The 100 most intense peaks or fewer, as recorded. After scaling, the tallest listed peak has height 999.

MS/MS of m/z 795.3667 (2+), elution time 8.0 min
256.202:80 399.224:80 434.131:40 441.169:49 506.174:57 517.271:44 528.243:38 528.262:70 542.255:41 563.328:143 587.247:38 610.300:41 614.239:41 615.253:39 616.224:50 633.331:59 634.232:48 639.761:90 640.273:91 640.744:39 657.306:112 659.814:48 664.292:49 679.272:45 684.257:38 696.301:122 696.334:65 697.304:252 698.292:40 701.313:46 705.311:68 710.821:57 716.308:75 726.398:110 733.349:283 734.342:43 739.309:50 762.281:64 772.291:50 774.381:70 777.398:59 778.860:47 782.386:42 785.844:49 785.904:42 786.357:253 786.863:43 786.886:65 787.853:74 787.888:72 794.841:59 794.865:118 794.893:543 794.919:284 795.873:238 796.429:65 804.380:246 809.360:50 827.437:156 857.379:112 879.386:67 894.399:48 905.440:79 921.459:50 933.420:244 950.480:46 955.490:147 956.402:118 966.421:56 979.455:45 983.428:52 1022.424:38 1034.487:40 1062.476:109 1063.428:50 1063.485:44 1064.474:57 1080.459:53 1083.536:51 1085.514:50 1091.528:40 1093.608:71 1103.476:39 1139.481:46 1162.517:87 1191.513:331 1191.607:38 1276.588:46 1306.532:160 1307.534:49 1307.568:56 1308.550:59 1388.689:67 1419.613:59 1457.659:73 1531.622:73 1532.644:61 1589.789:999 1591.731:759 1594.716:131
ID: [Carbamidomethyl]-LLDEEEATDNDLR
Est. probability: 85%
Competing matches: anything else - 15%
Mods: carbamidomethylation on the N-terminus
Error: -1.8 ppm
Intensity explained: 24%
Backbone bonds with an ion: 8 of 12
Organism: Mus musculus
Order not fixed by the main ion series: T8-D9, N10-R13
Fragment ions:
1191.513 → y10
733.349 → y6
786.357 → b6
804.380 → y7
933.420 → y8
1306.532 → y11
857.379 → b7
657.306 → b5
1062.476 → y9
256.202 → a2
399.224 → b3
716.308 → y6-NH3
528.262 → b4
1419.613 → y12
1307.534 → y11 13C
701.313 → y12-H2O 2+
517.271 → y4
1063.485 → y9 13C
587.247 → y10-H2O 2+

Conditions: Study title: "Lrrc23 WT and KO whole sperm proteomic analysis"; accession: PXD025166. The biological source of the sample is Mus musculus. Experimental condition: material: sperm; genotype: wild type; extract: urea lysate, trypsin digest. Proteins were subjected to digestion with trypsin. The measurements were made on timsTOF Pro.